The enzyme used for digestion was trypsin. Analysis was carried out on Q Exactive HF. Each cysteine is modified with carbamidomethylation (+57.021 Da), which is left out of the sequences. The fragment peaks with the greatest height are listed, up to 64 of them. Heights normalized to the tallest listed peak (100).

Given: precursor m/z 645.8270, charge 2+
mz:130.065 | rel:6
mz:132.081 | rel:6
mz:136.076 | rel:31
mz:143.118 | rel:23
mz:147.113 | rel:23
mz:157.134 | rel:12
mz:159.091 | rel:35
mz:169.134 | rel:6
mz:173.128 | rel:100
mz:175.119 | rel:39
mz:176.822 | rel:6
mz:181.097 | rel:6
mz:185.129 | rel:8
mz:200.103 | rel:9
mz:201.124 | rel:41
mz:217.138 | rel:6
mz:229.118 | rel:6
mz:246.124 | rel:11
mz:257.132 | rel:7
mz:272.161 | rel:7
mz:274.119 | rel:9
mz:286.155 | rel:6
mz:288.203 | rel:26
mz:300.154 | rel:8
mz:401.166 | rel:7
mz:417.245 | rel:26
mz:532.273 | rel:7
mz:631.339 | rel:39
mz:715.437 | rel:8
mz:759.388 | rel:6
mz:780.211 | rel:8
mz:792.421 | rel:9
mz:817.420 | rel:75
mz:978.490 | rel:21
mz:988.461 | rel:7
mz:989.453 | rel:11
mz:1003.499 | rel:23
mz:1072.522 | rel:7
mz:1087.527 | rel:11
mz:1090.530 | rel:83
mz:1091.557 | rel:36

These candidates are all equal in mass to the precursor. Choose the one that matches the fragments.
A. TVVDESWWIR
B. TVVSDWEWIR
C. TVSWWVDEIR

C

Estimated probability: 99%
Fragment ions:
mz,ion
173.128,a2
1090.530,y8
817.420,y6
201.124,b2
175.119,y1
631.339,y5
159.091,imm W
417.245,y3
288.203,y2
1003.499,y7
246.124,int(SW-CO)
274.119,int(SW)
532.273,y4
1072.522,y8-H2O
759.388,b6
286.155,int(WV)